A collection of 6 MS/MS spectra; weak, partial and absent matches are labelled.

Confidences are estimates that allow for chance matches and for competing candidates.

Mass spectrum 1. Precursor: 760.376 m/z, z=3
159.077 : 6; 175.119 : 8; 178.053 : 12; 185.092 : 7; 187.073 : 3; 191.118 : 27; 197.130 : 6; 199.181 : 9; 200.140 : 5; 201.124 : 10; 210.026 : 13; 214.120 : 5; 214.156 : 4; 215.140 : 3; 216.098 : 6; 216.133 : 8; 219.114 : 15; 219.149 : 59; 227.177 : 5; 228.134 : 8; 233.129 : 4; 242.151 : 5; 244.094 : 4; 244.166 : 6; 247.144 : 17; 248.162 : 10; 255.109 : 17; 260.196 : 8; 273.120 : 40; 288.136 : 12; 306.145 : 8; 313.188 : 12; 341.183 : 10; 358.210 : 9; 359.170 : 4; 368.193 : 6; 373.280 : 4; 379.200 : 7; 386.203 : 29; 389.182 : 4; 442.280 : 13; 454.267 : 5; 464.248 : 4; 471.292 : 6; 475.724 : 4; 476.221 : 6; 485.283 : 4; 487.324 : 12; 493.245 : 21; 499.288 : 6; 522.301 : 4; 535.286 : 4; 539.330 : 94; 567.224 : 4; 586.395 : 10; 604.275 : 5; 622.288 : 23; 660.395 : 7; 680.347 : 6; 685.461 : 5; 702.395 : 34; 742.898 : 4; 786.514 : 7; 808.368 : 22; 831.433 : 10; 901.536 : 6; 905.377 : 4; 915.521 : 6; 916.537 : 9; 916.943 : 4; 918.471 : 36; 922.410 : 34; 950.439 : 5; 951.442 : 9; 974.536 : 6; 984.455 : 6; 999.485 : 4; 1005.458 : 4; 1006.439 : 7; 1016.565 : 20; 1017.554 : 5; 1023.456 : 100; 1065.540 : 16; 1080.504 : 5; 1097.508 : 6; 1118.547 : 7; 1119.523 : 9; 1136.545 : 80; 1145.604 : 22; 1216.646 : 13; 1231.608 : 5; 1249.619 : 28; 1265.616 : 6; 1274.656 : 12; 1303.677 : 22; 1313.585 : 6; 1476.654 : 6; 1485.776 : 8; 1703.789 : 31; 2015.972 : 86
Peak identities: no assignments
Proposed peptides: no peptide assigned

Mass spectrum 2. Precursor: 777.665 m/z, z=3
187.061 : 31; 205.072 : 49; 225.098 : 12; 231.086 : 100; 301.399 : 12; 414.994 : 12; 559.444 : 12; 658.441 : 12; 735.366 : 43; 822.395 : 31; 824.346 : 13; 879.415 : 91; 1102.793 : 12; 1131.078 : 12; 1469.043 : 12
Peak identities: 735.366: y_6-NH3, 824.346: y_12^2
Proposed peptides:
* MYFLEYYC(+57.02)DM(+15.99)FDYVISR, very low, 35%

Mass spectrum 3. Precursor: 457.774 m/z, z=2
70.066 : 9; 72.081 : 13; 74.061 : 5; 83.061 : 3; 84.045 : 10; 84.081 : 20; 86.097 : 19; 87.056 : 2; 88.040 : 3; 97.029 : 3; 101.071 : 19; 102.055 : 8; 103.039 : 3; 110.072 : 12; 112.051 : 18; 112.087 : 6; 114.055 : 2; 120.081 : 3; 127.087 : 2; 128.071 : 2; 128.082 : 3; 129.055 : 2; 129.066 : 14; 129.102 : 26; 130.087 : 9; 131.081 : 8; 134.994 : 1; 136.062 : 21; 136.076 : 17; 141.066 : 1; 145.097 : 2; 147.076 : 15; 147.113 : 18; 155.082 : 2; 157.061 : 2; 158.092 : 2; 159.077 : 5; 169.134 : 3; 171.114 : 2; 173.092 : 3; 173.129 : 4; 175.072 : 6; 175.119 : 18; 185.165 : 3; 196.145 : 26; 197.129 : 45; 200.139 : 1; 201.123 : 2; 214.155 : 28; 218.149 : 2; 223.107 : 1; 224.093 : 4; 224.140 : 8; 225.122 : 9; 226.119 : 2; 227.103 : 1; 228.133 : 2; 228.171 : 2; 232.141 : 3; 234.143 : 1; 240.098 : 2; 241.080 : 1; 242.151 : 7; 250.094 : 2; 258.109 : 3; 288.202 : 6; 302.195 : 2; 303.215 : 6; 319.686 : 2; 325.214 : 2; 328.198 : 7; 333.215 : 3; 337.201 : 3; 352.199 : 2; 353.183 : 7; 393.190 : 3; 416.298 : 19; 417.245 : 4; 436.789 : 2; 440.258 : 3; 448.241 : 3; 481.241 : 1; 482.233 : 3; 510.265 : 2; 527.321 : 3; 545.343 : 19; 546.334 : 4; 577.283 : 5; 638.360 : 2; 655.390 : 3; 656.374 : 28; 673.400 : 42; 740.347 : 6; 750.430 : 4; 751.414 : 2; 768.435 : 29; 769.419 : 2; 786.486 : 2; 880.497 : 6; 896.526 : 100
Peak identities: 673.400: y_5, 768.435: b_6, 214.155: a_2, 656.374: y_5-NH3, 129.102: y_1-H2O, 84.081: imm(K-NH3), 86.097: imm(L/I), 101.071: a_1, 416.298: y_3, 545.343: y_4, 147.113: y_1, 84.045: imm(E-H2O), 130.087: y_1-NH3, 225.122: b_2-NH3, 102.055: imm(E), 224.140: b_2-H2O, 242.151: b_2, 353.183: b_3-NH3, 328.198: y_5-H2O^2, 303.215: y_2, 112.087: imm(R-NH3), 750.430: b_6-H2O, 527.321: y_4-H2O, 337.201: y_5^2, 655.390: y_5-H2O, 482.233: b_4-NH3, 352.199: b_3-H2O, 786.486: y_6, 751.414: b_6-NH3, 481.241: b_4-H2O
Proposed peptides:
* QIQELRK, fairly high, 95%
Chemical formula: C39H71N13O12
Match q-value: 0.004

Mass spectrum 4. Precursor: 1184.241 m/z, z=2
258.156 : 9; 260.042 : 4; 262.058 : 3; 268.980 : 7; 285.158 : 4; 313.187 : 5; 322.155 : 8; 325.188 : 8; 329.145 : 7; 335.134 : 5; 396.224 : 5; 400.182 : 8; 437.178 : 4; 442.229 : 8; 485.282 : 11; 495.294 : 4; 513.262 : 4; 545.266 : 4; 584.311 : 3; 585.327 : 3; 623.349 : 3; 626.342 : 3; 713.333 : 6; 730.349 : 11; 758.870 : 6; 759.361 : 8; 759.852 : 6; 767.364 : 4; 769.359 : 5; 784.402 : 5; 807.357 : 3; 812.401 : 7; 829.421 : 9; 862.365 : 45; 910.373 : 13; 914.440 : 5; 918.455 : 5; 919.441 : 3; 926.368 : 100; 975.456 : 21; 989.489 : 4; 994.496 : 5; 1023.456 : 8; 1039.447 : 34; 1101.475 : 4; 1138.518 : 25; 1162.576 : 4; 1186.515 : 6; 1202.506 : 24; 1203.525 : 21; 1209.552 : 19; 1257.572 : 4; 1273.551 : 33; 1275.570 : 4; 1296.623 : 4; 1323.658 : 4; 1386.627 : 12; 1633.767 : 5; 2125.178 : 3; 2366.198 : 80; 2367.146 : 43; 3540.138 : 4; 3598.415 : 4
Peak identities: no assignments
Proposed peptides: no peptide assigned

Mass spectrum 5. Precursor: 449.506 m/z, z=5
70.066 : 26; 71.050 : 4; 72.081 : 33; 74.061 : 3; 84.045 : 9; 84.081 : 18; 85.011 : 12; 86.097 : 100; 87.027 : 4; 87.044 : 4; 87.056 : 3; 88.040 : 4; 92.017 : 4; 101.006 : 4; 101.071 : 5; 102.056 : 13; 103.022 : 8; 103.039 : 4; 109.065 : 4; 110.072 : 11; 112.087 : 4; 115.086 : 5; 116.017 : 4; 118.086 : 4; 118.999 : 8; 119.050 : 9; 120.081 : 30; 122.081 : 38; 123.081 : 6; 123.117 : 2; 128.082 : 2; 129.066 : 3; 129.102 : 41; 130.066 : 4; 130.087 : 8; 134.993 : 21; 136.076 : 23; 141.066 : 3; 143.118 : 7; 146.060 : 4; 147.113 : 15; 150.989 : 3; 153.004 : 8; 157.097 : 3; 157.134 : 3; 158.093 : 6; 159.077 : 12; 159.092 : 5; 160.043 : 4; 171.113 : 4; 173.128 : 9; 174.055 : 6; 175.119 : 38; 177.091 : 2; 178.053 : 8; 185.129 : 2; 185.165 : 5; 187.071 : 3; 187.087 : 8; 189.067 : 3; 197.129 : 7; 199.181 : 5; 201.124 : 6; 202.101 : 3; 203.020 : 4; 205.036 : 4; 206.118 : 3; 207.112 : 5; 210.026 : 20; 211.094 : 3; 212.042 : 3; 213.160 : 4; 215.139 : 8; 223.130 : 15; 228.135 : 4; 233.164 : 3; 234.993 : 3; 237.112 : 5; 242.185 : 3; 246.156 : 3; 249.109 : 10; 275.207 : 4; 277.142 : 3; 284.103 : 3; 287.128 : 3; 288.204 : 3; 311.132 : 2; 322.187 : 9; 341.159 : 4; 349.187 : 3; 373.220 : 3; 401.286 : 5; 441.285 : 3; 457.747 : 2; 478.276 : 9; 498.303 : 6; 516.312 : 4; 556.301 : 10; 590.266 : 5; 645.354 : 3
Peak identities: no assignments
Proposed peptides: no confident match

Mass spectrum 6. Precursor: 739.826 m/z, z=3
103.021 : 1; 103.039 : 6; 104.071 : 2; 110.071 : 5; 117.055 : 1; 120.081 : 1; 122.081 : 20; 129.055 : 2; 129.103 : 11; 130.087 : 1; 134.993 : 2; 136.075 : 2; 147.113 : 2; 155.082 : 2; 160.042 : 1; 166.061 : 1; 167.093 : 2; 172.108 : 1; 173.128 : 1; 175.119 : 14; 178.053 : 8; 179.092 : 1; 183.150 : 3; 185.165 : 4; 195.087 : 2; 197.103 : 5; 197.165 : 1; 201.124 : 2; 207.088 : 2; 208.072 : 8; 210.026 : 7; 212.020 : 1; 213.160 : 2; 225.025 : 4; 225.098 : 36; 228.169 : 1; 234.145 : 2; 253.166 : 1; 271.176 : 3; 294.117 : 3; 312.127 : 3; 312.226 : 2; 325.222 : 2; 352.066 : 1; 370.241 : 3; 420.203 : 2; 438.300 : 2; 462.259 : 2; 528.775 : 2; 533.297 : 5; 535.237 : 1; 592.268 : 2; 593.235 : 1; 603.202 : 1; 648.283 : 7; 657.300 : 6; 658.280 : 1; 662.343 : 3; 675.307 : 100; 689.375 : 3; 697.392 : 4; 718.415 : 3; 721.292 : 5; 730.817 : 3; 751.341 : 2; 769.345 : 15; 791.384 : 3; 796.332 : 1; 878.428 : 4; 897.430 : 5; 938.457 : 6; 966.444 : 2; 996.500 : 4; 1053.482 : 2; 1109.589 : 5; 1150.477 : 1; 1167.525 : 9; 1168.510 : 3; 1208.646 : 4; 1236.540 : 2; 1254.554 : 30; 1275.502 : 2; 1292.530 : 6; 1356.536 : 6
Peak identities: no assignments
Proposed peptides: not identified

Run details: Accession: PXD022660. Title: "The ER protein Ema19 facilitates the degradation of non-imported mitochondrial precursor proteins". The study's record names Chlamydomonas reinhardtii and Saccharomyces cerevisiae. Yeast grown in full glucose medium, glass-bead lysis, GFP-Trap pull-down, on-bead trypsin digest, C18 stage tips; 30 cm C18 column, 90 min gradient, Q Exactive HF, data-dependent top15 HCD. The protein sample was treated with trypsin for digestion. Acquired on Q Exactive HF. Fragment peaks have been charge-reduced to 1+ wherever their charge could be determined.